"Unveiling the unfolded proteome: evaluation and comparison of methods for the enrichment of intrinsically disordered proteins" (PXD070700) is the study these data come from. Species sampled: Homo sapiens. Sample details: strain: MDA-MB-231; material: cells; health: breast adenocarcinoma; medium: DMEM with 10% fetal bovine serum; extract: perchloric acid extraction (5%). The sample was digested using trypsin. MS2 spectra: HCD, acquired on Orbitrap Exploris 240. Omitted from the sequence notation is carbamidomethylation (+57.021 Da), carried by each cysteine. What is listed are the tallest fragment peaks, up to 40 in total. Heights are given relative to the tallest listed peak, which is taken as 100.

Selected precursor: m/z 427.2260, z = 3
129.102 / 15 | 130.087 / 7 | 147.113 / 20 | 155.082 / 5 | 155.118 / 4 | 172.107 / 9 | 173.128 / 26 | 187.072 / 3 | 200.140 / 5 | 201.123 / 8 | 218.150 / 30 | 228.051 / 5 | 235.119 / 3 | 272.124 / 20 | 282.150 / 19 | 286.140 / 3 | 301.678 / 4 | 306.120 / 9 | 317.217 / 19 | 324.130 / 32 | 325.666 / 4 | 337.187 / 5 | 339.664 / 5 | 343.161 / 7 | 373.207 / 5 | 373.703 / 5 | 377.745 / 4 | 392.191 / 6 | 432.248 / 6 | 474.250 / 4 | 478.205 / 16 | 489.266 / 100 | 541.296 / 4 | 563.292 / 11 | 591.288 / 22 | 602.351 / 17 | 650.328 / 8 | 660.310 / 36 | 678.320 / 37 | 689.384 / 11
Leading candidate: GEHPGLSIGDVAK [0.99]
Elemental formula: C55H90N16O19
Share of listed intensity explained: 82%
Backbone bonds with an ion: 10 of 12
Residues the ladder does not order: G1-E2, P4-G5
Identified fragments:
489.266,y5+
678.320,b7+
660.310,b7-H2O+
324.130,b3+
218.150,y2+
591.288,b6+
272.124,internal GDV
147.113,y1+
317.217,y3+
602.351,y6+
478.205,b5+
129.102,y1-H2O+
689.384,y7+
563.292,a6+
306.120,b3-H2O+
201.123,y2-NH3+
650.328,a7+
343.161,internal GDVA
130.087,y1-NH3+
432.248,y4+
200.140,y2-H2O+
155.082,internal PG
339.664,b7++
301.678,y6++
286.140,internal IGD
187.072,b2+
235.119,internal HP